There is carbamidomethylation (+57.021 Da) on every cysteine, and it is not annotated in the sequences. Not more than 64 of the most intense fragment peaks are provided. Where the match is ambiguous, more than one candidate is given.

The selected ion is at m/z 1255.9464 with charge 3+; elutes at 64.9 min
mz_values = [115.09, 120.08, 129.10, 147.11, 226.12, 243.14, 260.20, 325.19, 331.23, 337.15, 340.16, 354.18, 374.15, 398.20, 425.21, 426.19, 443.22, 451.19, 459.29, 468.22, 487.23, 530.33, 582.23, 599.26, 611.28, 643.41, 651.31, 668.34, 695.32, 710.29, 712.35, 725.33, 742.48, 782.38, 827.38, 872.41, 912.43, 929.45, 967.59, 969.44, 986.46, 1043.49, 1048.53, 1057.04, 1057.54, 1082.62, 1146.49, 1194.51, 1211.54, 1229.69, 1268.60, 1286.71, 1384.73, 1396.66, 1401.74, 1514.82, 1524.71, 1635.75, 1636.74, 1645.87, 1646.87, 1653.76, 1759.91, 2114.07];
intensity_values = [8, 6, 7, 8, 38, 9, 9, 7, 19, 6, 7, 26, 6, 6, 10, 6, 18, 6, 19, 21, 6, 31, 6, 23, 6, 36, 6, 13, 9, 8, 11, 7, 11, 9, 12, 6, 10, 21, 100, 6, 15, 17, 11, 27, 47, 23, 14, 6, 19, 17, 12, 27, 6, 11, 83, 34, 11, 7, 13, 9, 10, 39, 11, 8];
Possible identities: {"LAGSNPQGGFGGPQQQQ[+0.9840]PQQNMLN[+0.9840]GFDPQVLAQALK": "85%", "LAGSNPQGGFGGPQQQ[+0.9840]QPQQNMLN[+0.9840]GFDPQVLAQALK": "5%"}
Localization is not certain.
Calculated monoisotopic mass: 3764.8217 Da | Precursor error: -1.1 ppm | Precursor neutral mass: 3764.817 Da
Fragment annotation (best match):
967.59 → y9
1401.74 → y13
1057.54 → y19++ isotope
1653.76 → b17
226.12 → int(PQ)
643.41 → y6
1514.82 → y14
530.33 → y5
1286.71 → y12
1057.04 → y19++
354.18 → int(PQQ)
599.26 → int(PQQNM)
1082.62 → y10
929.45 → b10
468.22 → int(PQQN)
459.29 → y4
331.23 → y3
443.22 → b5
1043.49 → b12
1229.69 → y11
1636.74 → b17-NH3
668.34 → b7
1268.60 → b14
742.48 → y7
1048.53 → y19-NH3++
712.35 → int(PQQNML)
1524.71 → b16
1759.91 → y16
1396.66 → b15
912.43 → b10-NH3
1646.87 → y15 isotope
425.21 → b5-H2O
260.20 → y2
782.38 → b9
1645.87 → y15
147.11 → y1
325.19 → int(PQV)
340.16 → int(NPQ)
1635.75 → b17-H2O
129.10 → y1-H2O
426.19 → b5-NH3
969.44 → b11-NH3
611.28 → int(PQQQQ[+0.9840])
374.15 → int(QNM)
487.23 → int(QNML)
651.31 → b7-NH3
120.08 → Imm-F

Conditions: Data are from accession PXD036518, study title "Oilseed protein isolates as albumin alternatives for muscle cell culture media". Recorded for this sample: organism: Brassica napus; material: rapeseed protein isolate; extract: alkaline extraction, acid precipitation, soluble at pH 7.2, ultrafiltration 3 kDa. Proteolysis: trypsin. Setup: Orbitrap Exploris 480, HCD.